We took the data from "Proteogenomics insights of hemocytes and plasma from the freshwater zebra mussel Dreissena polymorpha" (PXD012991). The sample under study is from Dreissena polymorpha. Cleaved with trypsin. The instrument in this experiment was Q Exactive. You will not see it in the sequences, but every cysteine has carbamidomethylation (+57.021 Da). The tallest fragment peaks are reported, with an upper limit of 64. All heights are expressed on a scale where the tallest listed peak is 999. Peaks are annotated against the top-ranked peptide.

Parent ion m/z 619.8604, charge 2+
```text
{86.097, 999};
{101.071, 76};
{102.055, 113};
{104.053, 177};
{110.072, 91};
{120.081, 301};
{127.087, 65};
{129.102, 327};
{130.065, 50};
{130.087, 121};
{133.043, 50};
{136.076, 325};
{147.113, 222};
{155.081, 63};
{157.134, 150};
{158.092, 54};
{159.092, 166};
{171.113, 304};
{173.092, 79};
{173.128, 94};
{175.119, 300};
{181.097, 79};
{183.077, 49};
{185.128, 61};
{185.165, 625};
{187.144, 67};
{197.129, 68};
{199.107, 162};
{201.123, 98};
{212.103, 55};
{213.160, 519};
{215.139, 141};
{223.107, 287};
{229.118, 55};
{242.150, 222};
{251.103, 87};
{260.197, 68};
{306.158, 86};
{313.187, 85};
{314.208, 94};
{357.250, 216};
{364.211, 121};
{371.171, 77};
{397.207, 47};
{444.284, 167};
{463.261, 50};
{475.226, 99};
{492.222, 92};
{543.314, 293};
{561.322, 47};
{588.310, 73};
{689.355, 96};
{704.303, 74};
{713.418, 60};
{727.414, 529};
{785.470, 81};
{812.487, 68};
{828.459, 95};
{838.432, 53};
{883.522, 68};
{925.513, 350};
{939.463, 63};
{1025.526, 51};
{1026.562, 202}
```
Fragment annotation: y1 (147.113) | y2 (260.197) | y3 (357.250) | y4 (444.284) | y6 (727.414) | y6++ (364.211) | y7 (828.459) | y8 (925.513) | y8++ (463.261) | y9 (1026.562) | b2 (213.160) | b3 (314.208) | y1-H2O (129.102) | y1-NH3 (130.087) | y10-H2O++ (561.322) | a2 (185.165) | int(TP-CO) (171.113) | int(TP-H2O) (181.097) | int(LT-CO) (187.144) | int(LT-H2O) (197.129) | int(TP) (199.107) | int(LT) (215.139) | int(PWS) (371.171) | int(TPTP) (397.207) | imm(L/I) (86.097) | imm(W) (159.092)
Best candidate: VLTPTPWSPLK
Probability: 99%
Elemental formula: C60H95N13O15
Calculated monoisotopic mass: 1237.7071 Da
Precursor error: -0.7 ppm
Neutral mass: 1237.706 Da
Order taken from the database: V1-L2, P6-W7